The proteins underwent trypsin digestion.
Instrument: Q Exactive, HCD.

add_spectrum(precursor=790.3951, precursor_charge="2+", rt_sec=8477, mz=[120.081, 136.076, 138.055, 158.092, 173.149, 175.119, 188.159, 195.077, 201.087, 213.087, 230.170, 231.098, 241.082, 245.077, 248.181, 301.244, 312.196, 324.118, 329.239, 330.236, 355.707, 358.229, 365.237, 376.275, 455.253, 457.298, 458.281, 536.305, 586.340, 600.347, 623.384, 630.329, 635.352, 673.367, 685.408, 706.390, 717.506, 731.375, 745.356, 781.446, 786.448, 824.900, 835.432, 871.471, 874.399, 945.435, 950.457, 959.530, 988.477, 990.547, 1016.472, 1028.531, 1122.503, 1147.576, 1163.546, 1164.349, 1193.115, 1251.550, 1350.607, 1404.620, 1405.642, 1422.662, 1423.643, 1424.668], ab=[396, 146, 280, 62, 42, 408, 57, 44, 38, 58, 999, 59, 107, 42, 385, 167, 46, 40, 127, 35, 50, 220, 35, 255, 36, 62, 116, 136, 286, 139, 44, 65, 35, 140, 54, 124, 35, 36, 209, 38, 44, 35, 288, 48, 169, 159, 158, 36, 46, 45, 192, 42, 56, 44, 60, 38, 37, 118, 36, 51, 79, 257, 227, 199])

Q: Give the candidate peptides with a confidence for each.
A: [TMT6plex]-VEGDDEAAFLER
Match probability: 99%

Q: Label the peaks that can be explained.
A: 120.081 = imm(F), 158.092 = y1-NH3+, 175.119 = y1+, 230.170 = cleaved tag, 301.244 = a1+, 329.239 = b1+, 458.281 = b2+, 630.329 = b4+, 635.352 = y5+, 706.390 = y6+, 745.356 = b5+, 835.432 = y7+, 874.399 = b6+, 945.435 = b7+, 950.457 = y8+, 988.477 = a8+, 1016.472 = b8+, 1122.503 = y10+, 1163.546 = b9+, 1251.550 = y11+

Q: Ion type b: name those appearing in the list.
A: b1, b2, b4, b5, b6, b7, b8 and b9.

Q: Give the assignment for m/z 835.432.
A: The peak at m/z 835.432 comes from y7+, that is, the last 7 residues (EAAFLER), charge 1+.

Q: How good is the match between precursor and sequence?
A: The calculated m/z comes out at 790.3937, for an error of +1.8 ppm.

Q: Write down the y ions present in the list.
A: y1, y5, y6, y7, y8, y10 and y11.